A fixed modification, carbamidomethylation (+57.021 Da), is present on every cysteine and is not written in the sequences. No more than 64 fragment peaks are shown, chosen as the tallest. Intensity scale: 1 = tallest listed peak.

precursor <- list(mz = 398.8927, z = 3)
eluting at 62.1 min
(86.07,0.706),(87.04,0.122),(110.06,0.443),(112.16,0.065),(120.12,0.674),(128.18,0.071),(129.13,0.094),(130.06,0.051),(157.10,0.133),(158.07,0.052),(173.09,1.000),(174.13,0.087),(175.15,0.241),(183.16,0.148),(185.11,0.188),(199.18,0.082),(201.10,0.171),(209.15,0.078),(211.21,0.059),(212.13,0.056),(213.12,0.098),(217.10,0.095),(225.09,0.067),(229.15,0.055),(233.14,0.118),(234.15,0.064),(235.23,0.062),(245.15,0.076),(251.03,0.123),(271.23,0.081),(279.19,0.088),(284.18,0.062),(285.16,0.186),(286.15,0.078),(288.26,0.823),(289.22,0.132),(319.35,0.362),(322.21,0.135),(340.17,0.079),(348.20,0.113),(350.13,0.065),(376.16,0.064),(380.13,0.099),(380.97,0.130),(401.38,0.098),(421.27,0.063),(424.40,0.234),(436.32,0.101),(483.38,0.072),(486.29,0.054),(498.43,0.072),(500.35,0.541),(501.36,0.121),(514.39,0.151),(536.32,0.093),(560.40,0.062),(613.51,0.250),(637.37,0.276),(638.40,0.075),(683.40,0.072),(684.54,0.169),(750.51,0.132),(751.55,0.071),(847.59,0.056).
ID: SLFPIHPDLR
Reliability: almost certain, 99%
Other contenders: none
Mods: none | Molecular formula: C56H87N15O14 | Calculated mass: 1193.6557 Da | Species: Toxoplasma gondii | Stretches of unproven order: S1-L2, P7-D8
Annotated peaks:
(86.07,0.706) "imm L/I",(87.04,0.122) "?",(110.06,0.443) "imm H",(112.16,0.065) "?",(120.12,0.674) "imm F",(128.18,0.071) "?",(129.13,0.094) "?",(130.06,0.051) "?",(157.10,0.133) "y1-H2O",(158.07,0.052) "?",(173.09,1.000) "a2",(174.13,0.087) "?",(175.15,0.241) "y1",(183.16,0.148) "b2-H2O",(185.11,0.188) "?",(199.18,0.082) "?",(201.10,0.171) "b2",(209.15,0.078) "?",(211.21,0.059) "?",(212.13,0.056) "?",(213.12,0.098) "?",(217.10,0.095) "?",(225.09,0.067) "?",(229.15,0.055) "?",(233.14,0.118) "?",(234.15,0.064) "?",(235.23,0.062) "?",(245.15,0.076) "?",(251.03,0.123) "y6+++ or y4++",(271.23,0.081) "?",(279.19,0.088) "?",(284.18,0.062) "?",(285.16,0.186) "?",(286.15,0.078) "?",(288.26,0.823) "y2",(289.22,0.132) "?",(319.35,0.362) "y5++",(322.21,0.135) "?",(340.17,0.079) "?",(348.20,0.113) "b3 or b6++",(350.13,0.065) "?",(376.16,0.064) "?",(380.13,0.099) "?",(380.97,0.130) "?",(401.38,0.098) "?",(421.27,0.063) "?",(424.40,0.234) "y7++",(436.32,0.101) "?",(483.38,0.072) "y4-NH3",(486.29,0.054) "?",(498.43,0.072) "?",(500.35,0.541) "y4",(501.36,0.121) "y4 iso1",(514.39,0.151) "?",(536.32,0.093) "?",(560.40,0.062) "?",(613.51,0.250) "?",(637.37,0.276) "y5",(638.40,0.075) "y5 iso1",(683.40,0.072) "?",(684.54,0.169) "?",(750.51,0.132) "y6",(751.55,0.071) "y6 iso1",(847.59,0.056) "y7".

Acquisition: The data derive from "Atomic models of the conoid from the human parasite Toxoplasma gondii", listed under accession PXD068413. The sample analysed here came from Toxoplasma gondii. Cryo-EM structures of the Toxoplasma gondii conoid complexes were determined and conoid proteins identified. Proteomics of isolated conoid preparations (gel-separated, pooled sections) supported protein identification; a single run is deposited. The sample was digested using trypsin. What were the spectra measured on? Orbitrap Eclipse. Low-resolution MS/MS; allow 0.5 m/z on fragment masses.